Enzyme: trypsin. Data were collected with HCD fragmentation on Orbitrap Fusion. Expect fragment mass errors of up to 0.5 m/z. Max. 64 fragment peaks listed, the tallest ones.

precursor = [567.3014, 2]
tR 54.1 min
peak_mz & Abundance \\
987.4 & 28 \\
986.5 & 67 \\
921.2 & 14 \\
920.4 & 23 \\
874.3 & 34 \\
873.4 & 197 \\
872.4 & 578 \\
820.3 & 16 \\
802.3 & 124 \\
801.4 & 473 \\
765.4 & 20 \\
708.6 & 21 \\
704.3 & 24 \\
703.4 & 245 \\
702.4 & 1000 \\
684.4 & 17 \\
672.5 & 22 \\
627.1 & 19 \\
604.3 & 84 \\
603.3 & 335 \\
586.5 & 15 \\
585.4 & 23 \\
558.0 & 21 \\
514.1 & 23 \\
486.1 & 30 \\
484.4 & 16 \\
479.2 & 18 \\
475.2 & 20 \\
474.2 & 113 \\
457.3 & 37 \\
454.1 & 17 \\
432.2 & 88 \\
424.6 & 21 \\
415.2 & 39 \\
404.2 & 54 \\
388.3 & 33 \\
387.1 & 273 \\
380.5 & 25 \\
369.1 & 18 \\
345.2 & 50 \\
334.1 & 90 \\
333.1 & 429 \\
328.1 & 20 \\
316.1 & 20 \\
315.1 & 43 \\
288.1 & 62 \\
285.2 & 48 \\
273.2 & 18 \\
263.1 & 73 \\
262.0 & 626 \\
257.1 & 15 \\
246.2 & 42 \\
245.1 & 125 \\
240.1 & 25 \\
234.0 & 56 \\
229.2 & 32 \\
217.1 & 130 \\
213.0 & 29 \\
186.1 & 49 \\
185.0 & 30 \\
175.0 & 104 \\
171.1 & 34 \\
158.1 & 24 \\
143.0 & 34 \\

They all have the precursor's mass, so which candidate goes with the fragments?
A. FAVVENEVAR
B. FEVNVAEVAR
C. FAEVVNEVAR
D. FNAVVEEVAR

D. Matched b and y ion counts: 5 for A, 6 for B, 5 for C and 12 for D.

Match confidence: almost certain
Peak annotations:
158.1	y1-17
175.0	y1
234.0	a2
245.1	b2-17
262.0	b2
315.1	b3-18
328.1	y3-17
333.1	b3
345.2	y3
404.2	a4
415.2	b4-17
432.2	b4
457.3	y4-17
474.2	y4
475.2	y4 13C
603.3	y5
604.3	y5 13C
702.4	y6
703.4	y6 13C
801.4	y7
802.3	y7 13C
872.4	y8
873.4	y8 13C
986.5	y9
987.4	y9 13C